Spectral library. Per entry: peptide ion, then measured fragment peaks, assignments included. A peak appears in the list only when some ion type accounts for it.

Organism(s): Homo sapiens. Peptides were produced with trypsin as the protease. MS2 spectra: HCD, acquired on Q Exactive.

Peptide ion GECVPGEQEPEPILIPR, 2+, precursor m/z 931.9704
155.08; 5.3 "int PG"
159.08; 5.2 "a2"
175.12; 2.8 "y1"
187.07; 23.2 "b2"
227.10; 1.5 "int EP"
240.10; 1.6 "int EQ-H2O"
255.14; 1.1 "y2-NH3"
258.11; 1.3 "int EQ"
272.17; 28.1 "y2"
284.12; 14.8 "int PGE"
290.08; 39.3 "b3"
324.15; 1.1 "int PEP"
355.16; 6.2 "int QEP"
361.15; 12.1 "a4"
385.25; 12.5 "y3"
389.15; 4.8 "b4"
412.18; 12.2 "int PGEQ"
444.17; 1.5 "int GEQE"
498.34; 8.8 "y4"
541.22; 32.6 "int PGEQE"
663.41; 1.6 "int PEPILI"
672.27; 4.4 "b7"
708.47; 29.3 "y6"
728.89; 5.6 "y13-H2O²⁺"
729.39; 6.4 "y13-NH3²⁺"
737.90; 52.1 "y13²⁺"
787.44; 2.0 "y14²⁺"
837.52; 2.4 "y7"
929.36; 3.9 "b9"
934.57; 100.0 "y8"
1063.61; 22.2 "y9"
1173.67; 1.9 "y10-H2O"
1191.68; 17.5 "y10"
1320.71; 7.0 "y11"
1377.74; 15.9 "y12"
1474.78; 92.6 "y13"
ID confidence: secure, 99%

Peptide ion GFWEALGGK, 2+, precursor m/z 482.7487
84.04; 6.1 "imm(E-H2O)"
84.08; 12.9 "imm(K-NH3)"
86.10; 89.8 "imm(L/I)"
102.05; 5.8 "imm(E)"
120.08; 100.0 "imm(F)"
129.10; 19.1 "y1-H2O"
130.09; 8.0 "y1-NH3"
147.11; 11.6 "y1"
159.09; 77.1 "imm(W)"
177.10; 88.0 "a2"
186.12; 5.0 "y2-H2O"
187.09; 4.7 "b2-H2O"
201.09; 2.4 "int EA"
204.13; 7.6 "y2"
205.10; 10.7 "b2"
228.13; 1.8 "int LGG"
261.15; 33.0 "y3"
288.13; 4.8 "int WE-CO"
316.13; 8.9 "int WE"
372.19; 21.0 "y7-NH3²⁺"
374.24; 21.5 "y4"
387.16; 10.5 "int WEA"
445.27; 32.7 "y5"
556.31; 14.8 "y6-H2O"
574.32; 31.8 "y6"
743.36; 2.2 "y7-NH3"
760.40; 36.0 "y7"
ID confidence: secure, 99%

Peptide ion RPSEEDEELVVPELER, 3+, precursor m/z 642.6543
169.13; 1.6 "int VP-CO"
175.12; 12.4 "y1"
197.13; 1.8 "int VP"
213.16; 1.7 "int LV"
215.14; 6.1 "int EL-CO"
227.10; 12.7 "int PE"
243.13; 1.5 "int EL"
254.16; 4.0 "b2"
322.17; 36.3 "y5²⁺"
340.19; 2.7 "int PEL"
371.71; 3.0 "y6²⁺"
417.25; 18.9 "y3"
470.23; 3.2 "b4"
486.70; 11.7 "b8²⁺"
543.24; 10.4 "b9²⁺"
546.29; 11.8 "y4"
599.28; 3.6 "b5"
625.33; 2.5 "y5-H2O"
626.32; 6.9 "y5-NH3"
714.30; 23.4 "b6"
742.41; 54.5 "y6"
841.48; 41.4 "y7"
843.35; 18.3 "b7"
944.39; 14.2 "a8"
954.38; 3.2 "b8-H2O"
954.56; 7.3 "y8"
972.39; 100.0 "b8"
1085.47; 57.4 "b9"
1156.55; 11.1 "a10"
1184.55; 23.0 "b10"
ID confidence: secure, 99%